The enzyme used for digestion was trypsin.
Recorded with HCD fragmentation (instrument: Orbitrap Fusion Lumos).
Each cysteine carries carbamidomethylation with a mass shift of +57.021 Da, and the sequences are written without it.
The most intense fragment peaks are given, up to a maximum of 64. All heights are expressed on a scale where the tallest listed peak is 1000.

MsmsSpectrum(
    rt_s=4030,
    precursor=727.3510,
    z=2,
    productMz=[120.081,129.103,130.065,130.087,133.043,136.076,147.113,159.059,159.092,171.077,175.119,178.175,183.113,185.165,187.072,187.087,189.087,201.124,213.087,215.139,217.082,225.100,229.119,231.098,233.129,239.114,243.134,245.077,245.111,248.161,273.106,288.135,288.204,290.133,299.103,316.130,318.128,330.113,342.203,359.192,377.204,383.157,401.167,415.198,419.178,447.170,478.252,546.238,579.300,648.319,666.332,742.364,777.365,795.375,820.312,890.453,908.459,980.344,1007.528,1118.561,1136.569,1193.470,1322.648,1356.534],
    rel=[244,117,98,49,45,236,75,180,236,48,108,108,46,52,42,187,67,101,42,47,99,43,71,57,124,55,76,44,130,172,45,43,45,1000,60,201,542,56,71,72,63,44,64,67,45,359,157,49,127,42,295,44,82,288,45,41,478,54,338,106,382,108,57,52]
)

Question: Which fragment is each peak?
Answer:
mz,ion
129.103,y1-18
130.087,y1-17
147.113,y1
159.092,W immonium
171.077,internal-ST-18
189.087,internal-ST
201.124,internal-EV-28
213.087,internal-TQ(deam)-18
215.139,internal-LE-28
217.082,internal-ES
229.119,internal-EV
231.098,internal-TQ(deam)
243.134,internal-LE
248.161,y2
288.135,internal-WE-28
290.133,a2
316.130,internal-WE
318.128,b2
342.203,internal-EVL
359.192,y3-18
377.204,y3
415.198,internal-WEV
419.178,a3
447.170,b3
478.252,y4
546.238,b4
579.300,y5
648.319,y6-18
666.332,y6
777.365,y7-18
795.375,y7
890.453,y8-18
908.459,y8
1007.528,y9
1118.561,y10-18
1136.569,y10
1322.648,y11

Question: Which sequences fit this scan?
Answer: MWEVLESTTQ(deam)TK
Est. probability: 99%

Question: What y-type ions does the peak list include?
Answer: y1, y2, y3, y4, y5, y6, y7, y8, y9, y10 and y11.

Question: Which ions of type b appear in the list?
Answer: b2, b3 and b4.